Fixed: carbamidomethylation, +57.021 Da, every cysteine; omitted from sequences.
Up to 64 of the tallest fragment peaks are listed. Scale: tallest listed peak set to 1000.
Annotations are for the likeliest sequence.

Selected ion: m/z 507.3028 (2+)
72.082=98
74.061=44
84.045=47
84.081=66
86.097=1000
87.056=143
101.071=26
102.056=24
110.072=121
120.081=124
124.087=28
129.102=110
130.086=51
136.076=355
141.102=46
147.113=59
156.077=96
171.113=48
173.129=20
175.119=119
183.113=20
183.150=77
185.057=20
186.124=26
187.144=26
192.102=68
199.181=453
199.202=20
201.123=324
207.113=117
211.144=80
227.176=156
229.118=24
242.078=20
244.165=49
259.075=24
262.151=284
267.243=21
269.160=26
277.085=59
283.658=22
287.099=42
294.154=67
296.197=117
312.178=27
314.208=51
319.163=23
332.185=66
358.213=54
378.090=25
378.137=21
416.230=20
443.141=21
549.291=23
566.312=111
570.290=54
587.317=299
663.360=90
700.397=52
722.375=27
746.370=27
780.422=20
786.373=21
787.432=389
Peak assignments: 86.097 Imm-L/I, 199.181 a2, 787.432 y7, 201.123 internal IS, 587.317 y5, 262.151 y2, 227.176 b2, 175.119 y1, 296.197 b3-18, 211.144 internal LP, 183.150 internal LP-28, 570.290 y5-17, 700.397 y6, 314.208 b3, 229.118 internal LD, 173.129 internal IS-28, 183.113 internal IS-18
Candidate peptides:
* LISLPLDSR [0.98]
Modified residues: none; Chemical formula: C45H80N12O14; Theoretical neutral mass: 1012.5917 Da; Protein: Iron-sulfur cluster transfer protein Nubpl (Nubpl, Q9V9M8); Organism: Drosophila melanogaster; Neutral mass: 1012.591 Da; Residues the ladder does not order: P5-D7

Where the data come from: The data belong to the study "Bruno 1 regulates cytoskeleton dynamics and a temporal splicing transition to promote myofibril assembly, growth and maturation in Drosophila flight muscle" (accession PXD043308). Source organism: Drosophila melanogaster. Sample conditions: material: flight muscle. Proteins were digested with trypsin. Acquisition details: instrument Q Exactive HF, fragmentation HCD.